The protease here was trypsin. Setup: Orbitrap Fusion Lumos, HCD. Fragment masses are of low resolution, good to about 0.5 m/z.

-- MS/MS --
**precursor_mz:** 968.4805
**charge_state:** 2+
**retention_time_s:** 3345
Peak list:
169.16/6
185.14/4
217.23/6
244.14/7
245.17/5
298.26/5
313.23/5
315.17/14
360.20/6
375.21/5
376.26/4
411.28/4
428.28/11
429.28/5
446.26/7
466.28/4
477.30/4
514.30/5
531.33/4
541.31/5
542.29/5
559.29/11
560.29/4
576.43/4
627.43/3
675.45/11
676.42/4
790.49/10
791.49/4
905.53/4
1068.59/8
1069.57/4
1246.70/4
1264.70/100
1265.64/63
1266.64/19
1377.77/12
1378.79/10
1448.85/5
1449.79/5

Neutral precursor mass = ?
(m/z − 1.00728) × 2 = 1934.946 Da.

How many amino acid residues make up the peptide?
Length: 18 residues.

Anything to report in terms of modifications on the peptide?
No modifications to list.

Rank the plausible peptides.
{"LMDQALPVYDDVVTGSGR": "99%"}

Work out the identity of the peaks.
a2 (217.23); b2 (245.17); b3 (360.20); y4 (376.26); y5 (477.30); a5 (531.33); b5-H2O (541.31); b5 (559.29); b5 iso1 (560.29); y6 (576.43); y7 (675.45); y7 iso1 (676.42); y8 (790.49); y8 iso1 (791.49); y9 (905.53); y10 (1068.59); y10 iso1 (1069.57); y12-H2O (1246.70); y12 (1264.70); y12 iso1 (1265.64); y13 (1377.77); y13 iso1 (1378.79); y14 (1448.85); y14 iso1 (1449.79)

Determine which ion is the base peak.
m/z 1264.70 = y12; the last 12 residues (PVYDDVVTGSGR), charge 1+.

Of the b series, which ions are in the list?
b2, b3 and b5.

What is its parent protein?
Cytochrome-c oxidase (Tb10.70.2320, Q38BB3), residues 58 to 75.